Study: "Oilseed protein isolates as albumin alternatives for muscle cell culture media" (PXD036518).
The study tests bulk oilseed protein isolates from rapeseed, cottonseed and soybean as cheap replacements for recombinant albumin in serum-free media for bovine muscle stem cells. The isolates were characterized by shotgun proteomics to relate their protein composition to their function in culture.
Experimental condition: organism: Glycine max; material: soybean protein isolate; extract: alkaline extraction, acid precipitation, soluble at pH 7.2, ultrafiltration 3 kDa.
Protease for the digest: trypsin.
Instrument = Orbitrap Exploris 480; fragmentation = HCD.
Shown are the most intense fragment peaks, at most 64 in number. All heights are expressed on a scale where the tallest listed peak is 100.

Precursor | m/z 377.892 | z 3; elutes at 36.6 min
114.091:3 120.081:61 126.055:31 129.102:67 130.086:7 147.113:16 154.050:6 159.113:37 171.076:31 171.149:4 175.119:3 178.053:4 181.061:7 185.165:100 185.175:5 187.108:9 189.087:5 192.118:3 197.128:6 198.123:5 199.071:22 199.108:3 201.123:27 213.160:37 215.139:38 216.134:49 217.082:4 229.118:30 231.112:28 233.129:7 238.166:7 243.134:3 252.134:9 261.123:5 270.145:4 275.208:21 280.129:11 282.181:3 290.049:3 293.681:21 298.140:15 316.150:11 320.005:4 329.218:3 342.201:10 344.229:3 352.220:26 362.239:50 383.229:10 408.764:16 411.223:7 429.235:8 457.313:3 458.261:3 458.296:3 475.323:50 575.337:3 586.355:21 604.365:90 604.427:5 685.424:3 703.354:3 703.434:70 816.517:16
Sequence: ESVIVEISKK
How sure: 99%
Bond coverage: 8 of 9
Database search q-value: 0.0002
Precursor neutral mass: 1130.654 Da
Peptide ends: one end was not made by the enzyme
Peak annotations:
| m/z | ion |
|---|---|
| 147.11 | y(1) |
| 275.21 | y(2) |
| 362.24 | y(3) |
| 475.32 | y(4) |
| 238.17 | y(4) 2+ |
| 604.37 | y(5) |
| 703.43 | y(6) |
| 352.22 | y(6) 2+ |
| 816.52 | y(7) |
| 408.76 | y(7) 2+ |
| 458.30 | y(8) 2+ |
| 217.08 | b(2) |
| 316.15 | b(3) |
| 429.24 | b(4) |
| 129.10 | y(1)-H2O |
| 130.09 | y(1)-NH3 |
| 344.23 | y(3)-H2O |
| 457.31 | y(4)-H2O |
| 586.36 | y(5)-H2O |
| 293.68 | y(5)-H2O 2+ |
| 685.42 | y(6)-H2O |
| 199.07 | b(2)-H2O |
| 298.14 | b(3)-H2O |
| 411.22 | b(4)-H2O |
| 189.09 | a(2) |
| 159.11 | internal SV-CO |
| 185.17 | internal VI-CO |
| 187.11 | internal SV |
| 198.12 | internal SK-H2O |
| 201.12 | internal IS |
| 213.16 | internal VI |
| 215.14 | internal EI-CO |
| 216.13 | internal SK |
| 229.12 | internal VE |
| 243.13 | internal EI |
| 329.22 | internal ISK |
| 342.20 | internal IVE |
| 458.26 | internal EISK |